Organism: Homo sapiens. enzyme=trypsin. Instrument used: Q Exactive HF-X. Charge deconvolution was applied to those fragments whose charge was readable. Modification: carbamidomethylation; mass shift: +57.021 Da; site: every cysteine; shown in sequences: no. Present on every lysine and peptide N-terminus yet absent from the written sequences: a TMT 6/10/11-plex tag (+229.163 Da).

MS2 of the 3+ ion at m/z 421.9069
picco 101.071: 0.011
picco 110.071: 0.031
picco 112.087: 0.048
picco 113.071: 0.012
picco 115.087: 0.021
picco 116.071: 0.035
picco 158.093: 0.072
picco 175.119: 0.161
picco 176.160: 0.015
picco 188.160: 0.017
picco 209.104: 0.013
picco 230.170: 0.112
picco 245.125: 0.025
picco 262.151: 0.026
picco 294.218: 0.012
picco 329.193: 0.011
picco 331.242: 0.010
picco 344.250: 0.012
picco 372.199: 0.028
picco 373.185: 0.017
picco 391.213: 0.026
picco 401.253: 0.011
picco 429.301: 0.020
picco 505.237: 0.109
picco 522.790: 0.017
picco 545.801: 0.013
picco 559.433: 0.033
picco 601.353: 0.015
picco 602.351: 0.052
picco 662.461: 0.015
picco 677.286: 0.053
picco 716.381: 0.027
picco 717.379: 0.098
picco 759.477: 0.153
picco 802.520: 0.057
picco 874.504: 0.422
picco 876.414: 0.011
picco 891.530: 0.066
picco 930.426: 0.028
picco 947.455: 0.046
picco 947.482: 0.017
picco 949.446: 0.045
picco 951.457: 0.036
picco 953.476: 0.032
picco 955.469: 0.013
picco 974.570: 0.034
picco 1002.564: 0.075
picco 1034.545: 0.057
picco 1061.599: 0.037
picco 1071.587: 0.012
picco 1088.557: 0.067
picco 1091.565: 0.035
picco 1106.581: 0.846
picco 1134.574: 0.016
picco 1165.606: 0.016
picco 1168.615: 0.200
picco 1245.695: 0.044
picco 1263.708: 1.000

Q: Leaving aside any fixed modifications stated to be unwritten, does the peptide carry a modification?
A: None to report.

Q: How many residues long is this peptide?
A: Its length is 7 residues.

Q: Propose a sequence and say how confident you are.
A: KGDDQSR - 98%

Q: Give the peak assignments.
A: immonium Q = 101.071, immonium R-NH3 = 112.087, y1-NH3 = 158.093, y1 = 175.119, tag ion = 230.170, y2-NH3 = 245.125, y2 = 262.151, b1 2+ = 294.218, y3-H2O = 372.199, y3-NH3 = 373.185, y4 = 505.237, a1 = 559.433, y6 = 677.286, b3 = 759.477, b4 = 874.504, a5 = 974.570, b5 = 1002.564, b6-H2O = 1071.587, parent = 1263.708